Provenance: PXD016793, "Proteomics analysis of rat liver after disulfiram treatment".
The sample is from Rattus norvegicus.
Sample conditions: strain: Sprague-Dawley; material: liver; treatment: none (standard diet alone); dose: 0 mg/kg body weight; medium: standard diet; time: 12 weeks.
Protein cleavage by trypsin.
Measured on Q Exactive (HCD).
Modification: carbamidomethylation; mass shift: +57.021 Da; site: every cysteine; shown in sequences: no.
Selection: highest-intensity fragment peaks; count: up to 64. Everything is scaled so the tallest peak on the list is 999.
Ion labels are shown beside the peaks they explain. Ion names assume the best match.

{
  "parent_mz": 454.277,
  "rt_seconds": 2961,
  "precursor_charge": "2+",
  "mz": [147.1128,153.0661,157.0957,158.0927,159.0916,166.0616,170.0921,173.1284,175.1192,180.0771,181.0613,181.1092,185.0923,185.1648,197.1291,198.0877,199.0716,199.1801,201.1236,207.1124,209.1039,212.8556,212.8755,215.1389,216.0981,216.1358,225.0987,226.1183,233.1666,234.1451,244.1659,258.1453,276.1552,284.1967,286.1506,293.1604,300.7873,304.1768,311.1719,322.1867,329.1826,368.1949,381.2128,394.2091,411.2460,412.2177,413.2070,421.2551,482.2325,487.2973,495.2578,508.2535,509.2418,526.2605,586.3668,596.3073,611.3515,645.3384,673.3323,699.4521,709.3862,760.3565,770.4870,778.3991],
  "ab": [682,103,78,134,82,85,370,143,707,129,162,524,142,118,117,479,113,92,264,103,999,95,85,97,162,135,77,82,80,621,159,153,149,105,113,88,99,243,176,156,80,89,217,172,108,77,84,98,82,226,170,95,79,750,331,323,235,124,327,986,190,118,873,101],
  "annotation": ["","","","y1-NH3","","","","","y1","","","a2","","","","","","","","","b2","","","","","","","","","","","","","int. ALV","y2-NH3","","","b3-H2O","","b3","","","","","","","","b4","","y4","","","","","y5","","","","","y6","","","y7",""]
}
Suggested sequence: HALVALQR (almost certain, 99%)
Modified residues: none
Theoretical neutral mass: 906.5399 Da
Intensity explained: 38%
Cleavages seen: 5 of 7
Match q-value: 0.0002
Protein's organism: Rattus norvegicus
Precursor neutral mass: 906.539 Da